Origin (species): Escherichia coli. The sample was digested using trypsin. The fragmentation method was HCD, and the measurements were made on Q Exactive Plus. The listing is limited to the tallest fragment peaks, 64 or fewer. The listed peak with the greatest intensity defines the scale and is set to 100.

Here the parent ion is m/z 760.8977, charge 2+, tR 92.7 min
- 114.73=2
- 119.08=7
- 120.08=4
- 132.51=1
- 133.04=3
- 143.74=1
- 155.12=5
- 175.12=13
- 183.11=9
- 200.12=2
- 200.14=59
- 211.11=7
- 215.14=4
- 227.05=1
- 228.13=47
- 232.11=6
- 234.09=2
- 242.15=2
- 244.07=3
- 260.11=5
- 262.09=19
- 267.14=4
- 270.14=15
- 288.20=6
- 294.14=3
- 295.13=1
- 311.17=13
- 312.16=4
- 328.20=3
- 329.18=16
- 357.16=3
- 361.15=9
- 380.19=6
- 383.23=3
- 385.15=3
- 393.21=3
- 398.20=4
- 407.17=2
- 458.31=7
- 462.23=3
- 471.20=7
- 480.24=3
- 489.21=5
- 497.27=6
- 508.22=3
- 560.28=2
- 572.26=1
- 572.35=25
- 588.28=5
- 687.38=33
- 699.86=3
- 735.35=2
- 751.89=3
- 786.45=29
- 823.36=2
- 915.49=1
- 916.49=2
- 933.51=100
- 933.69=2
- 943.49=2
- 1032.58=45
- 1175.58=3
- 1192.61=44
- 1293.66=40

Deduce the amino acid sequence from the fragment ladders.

Precursor neutral mass is 1519.781 Da (m/z 760.8977, charge state 2+).

y fragments, read from the C-terminus, starting with one water and one proton (19.018):
y1 175.12: +156.10 = R
y2 288.20: +113.08 = L/I
y4 458.31: +170.11 = possibly A + V, or G + L/I (order not shown)
y5 572.35: +114.04 = N
y6 687.38: +115.03 = D
y7 786.45: +99.07 = V
y8 933.51: +147.06 = F
y9 1032.58: +99.07 = V
y10 1192.61: +160.03 = C(+57.02)
y11 1293.66: +101.05 = T
From the last y ion to the intact peptide (MH+): 227.13 = possibly A + R, or L/I + N, or Q + V (order not shown)

b series, reading in from the N-terminus, initial value a proton (1.007):
b2 228.13: +227.12 = possibly A + R, or L/I + N, or Q + V (order not shown)
b3 329.18: +101.05 = T
b4 489.21: +160.03 = C(+57.02)
b5 588.28: +99.07 = V
b6 735.35: +147.07 = F

The steps fix [227.12 Da]TC[Carbamidomethyl]VFVDN[170.11 Da]LR, where a mass stands for residues that they leave open. L stands for leucine or isoleucine, which have the same mass.

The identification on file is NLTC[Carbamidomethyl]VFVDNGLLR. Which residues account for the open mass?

NL weighs 227.127, for the gap of 227.12.
GL weighs 170.106, for the gap of 170.11.
Its calculated mass is 1519.782 Da, and the precursor gives 1519.781.

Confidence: firm, 99%
Assigned peaks: 120.08 is immonium F | 133.04 is immonium C(cam) | 175.12 is y1+ | 200.14 is a2+ | 211.11 is b2-NH3+ | 215.14 is int(LT) | 228.13 is b2+ | 232.11 is int(C[Carbamidomethyl]V-CO) | 234.09 is int(TC[Carbamidomethyl]-CO) | 244.07 is int(TC[Carbamidomethyl]-H2O) | 260.11 is int(C[Carbamidomethyl]V) | 262.09 is int(TC[Carbamidomethyl]) | 288.20 is y2+ | 311.17 is b3-H2O+ | 312.16 is b3-NH3+ | 329.18 is b3+ | 361.15 is int(TC[Carbamidomethyl]V) | 407.17 is int(C[Carbamidomethyl]VF) | 458.31 is y4+ | 471.20 is b4-H2O+ | 489.21 is b4+ | 508.22 is int(TC[Carbamidomethyl]VF) | 560.28 is a5+ | 572.35 is y5+ | 588.28 is b5+ | 687.38 is y6+ | 735.35 is b6+ | 751.89 is prec-H2O++ | 786.45 is y7+ | 916.49 is y8-NH3+ | 933.51 is y8+ | 1032.58 is y9+ | 1175.58 is y10-NH3+ | 1192.61 is y10+ | 1293.66 is y11+